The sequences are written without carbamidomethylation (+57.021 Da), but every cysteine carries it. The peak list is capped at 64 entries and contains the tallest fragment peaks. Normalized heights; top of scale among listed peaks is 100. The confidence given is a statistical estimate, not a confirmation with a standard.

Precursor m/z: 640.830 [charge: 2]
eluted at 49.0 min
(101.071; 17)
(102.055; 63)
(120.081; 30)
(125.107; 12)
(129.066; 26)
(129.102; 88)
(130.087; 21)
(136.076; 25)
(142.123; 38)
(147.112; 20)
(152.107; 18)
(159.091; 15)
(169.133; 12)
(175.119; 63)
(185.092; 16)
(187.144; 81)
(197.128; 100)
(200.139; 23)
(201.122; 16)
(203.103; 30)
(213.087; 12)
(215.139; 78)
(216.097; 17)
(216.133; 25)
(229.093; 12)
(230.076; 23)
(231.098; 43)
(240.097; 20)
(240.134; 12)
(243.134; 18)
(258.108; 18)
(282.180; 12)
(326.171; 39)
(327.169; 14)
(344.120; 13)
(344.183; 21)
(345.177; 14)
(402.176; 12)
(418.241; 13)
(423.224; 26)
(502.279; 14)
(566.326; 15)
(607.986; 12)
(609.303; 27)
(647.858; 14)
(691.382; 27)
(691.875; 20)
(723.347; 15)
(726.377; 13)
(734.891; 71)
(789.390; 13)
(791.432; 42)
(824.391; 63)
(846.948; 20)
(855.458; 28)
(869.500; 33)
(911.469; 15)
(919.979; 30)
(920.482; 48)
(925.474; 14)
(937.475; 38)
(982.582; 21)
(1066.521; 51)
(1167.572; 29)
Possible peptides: {"LTEITNWFEK": "99%"}
PTMs: none; Calculated mass: 1279.6449 Da; Matched intensity: 45%; Neutral mass: 1279.645 Da
Interpreted peaks:
(101.071; 17) [?]
(102.055; 63) [E immonium]
(120.081; 30) [F immonium]
(125.107; 12) [?]
(129.066; 26) [?]
(129.102; 88) [y1-H2O]
(130.087; 21) [y1-NH3]
(136.076; 25) [?]
(142.123; 38) [?]
(147.112; 20) [y1]
(152.107; 18) [?]
(159.091; 15) [W immonium]
(169.133; 12) [?]
(175.119; 63) [?]
(185.092; 16) [?]
(187.144; 81) [a2]
(197.128; 100) [b2-H2O]
(200.139; 23) [?]
(201.122; 16) [?]
(203.103; 30) [?]
(213.087; 12) [?]
(215.139; 78) [b2]
(216.097; 17) [?]
(216.133; 25) [?]
(229.093; 12) [?]
(230.076; 23) [?]
(231.098; 43) [?]
(240.097; 20) [?]
(240.134; 12) [?]
(243.134; 18) [?]
(258.108; 18) [?]
(282.180; 12) [?]
(326.171; 39) [b3-H2O]
(327.169; 14) [?]
(344.120; 13) [?]
(344.183; 21) [b3]
(345.177; 14) [?]
(402.176; 12) [int(TNW)]
(418.241; 13) [?]
(423.224; 26) [y3]
(502.279; 14) [?]
(566.326; 15) [?]
(607.986; 12) [?]
(609.303; 27) [y4]
(647.858; 14) [?]
(691.382; 27) [?]
(691.875; 20) [?]
(723.347; 15) [y5]
(726.377; 13) [?]
(734.891; 71) [?]
(789.390; 13) [?]
(791.432; 42) [?]
(824.391; 63) [y6]
(846.948; 20) [?]
(855.458; 28) [?]
(869.500; 33) [?]
(911.469; 15) [?]
(919.979; 30) [?]
(920.482; 48) [?]
(925.474; 14) [?]
(937.475; 38) [y7]
(982.582; 21) [?]
(1066.521; 51) [y8]
(1167.572; 29) [y9]

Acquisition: Digestion enzyme: trypsin. MS/MS on Q Exactive HF, fragmentation by HCD.